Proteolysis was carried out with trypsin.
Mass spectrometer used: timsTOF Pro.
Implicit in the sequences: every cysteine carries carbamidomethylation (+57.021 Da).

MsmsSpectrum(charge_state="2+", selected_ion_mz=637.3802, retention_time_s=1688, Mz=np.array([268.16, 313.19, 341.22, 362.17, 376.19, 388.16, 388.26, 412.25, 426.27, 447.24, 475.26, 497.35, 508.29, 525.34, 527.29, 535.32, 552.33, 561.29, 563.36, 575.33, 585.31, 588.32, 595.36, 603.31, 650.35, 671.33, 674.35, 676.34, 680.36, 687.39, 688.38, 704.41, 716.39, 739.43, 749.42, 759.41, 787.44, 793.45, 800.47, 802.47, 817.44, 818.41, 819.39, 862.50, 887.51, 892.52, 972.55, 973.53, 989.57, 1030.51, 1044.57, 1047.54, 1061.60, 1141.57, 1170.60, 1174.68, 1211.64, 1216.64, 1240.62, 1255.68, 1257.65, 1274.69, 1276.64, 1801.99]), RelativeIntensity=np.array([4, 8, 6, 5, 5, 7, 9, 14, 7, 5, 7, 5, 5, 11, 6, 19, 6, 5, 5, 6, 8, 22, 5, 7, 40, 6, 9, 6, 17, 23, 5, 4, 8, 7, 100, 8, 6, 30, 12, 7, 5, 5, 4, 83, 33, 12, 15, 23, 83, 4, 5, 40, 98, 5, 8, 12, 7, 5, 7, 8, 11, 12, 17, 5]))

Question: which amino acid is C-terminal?
Residue: lysine (K).

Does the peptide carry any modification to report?
Modifications to report: none.

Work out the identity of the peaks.
388.26 y3, 535.32 y4, 650.35 y5, 749.42 y6, 862.50 y7, 1061.60 y9, 1174.68 y10, 412.25 b4, 525.34 b5, 739.43 b7, 972.55 y8-H2O, 973.53 y8-NH3, 1044.57 y9-NH3, 497.35 a5, 341.22 int QIV, 362.17 int VDF, 426.27 int LAQI, 475.26 int IVDF

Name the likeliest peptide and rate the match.
VLAQIVDFLQK
Confidence: 99%
Other contenders: -

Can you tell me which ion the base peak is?
What appears at m/z 749.42 is y6, namely the last 6 residues (VDFLQK), charge 1+.

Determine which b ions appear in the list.
b4, b5 and b7.

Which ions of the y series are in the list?
y3, y4, y5, y6, y7, y9 and y10.